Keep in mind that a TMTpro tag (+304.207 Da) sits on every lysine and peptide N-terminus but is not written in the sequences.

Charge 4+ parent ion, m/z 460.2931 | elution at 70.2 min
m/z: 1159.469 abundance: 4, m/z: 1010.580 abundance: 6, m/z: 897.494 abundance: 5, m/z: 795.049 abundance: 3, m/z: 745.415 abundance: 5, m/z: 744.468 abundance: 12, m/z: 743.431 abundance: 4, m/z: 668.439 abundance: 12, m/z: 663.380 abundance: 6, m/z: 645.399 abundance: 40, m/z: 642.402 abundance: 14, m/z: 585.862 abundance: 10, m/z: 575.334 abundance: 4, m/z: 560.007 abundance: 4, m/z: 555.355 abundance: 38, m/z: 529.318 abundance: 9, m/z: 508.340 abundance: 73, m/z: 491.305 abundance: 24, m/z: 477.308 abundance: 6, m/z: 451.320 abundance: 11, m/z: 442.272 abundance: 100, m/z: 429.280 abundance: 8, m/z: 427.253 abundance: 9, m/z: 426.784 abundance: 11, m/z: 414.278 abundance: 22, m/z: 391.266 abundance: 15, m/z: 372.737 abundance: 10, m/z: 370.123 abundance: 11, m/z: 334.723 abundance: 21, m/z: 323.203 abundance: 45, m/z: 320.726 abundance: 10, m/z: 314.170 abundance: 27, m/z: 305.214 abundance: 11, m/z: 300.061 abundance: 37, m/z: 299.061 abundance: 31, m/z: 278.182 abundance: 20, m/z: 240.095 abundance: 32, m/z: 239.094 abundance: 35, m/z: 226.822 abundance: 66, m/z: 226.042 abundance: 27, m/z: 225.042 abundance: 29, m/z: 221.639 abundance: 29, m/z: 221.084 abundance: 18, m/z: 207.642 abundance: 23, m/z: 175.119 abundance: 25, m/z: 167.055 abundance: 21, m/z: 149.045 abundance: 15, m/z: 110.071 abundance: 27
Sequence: HLIIAEIVHGK
Posterior probability: 0.99
Mods: only the fixed ones
Theoretical neutral mass: 1837.1435 Da
Mass error: -0.1 ppm
Explained intensity: 58%
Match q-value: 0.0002
Neutral mass: 1837.143 Da
Order not shown by the fragments: none
Peaks accounted for:
451.320: y1
508.340: y2
645.399: y3
323.203: y3²⁺
744.468: y4
372.737: y4²⁺
429.280: y5²⁺
529.318: y7²⁺
585.862: y8²⁺
642.402: y9²⁺
442.272: b1
221.639: b1²⁺
555.355: b2
278.182: b2²⁺
668.439: b3
334.723: b3²⁺
391.266: b4²⁺
426.784: b5²⁺
491.305: b6²⁺
414.278: a1
314.170: int(IAE)
427.253: int(IIAE)
110.071: H immonium
305.214: intact tag

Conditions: Protein cleavage by trypsin. The experiment used Orbitrap Fusion Lumos as its mass spectrometer.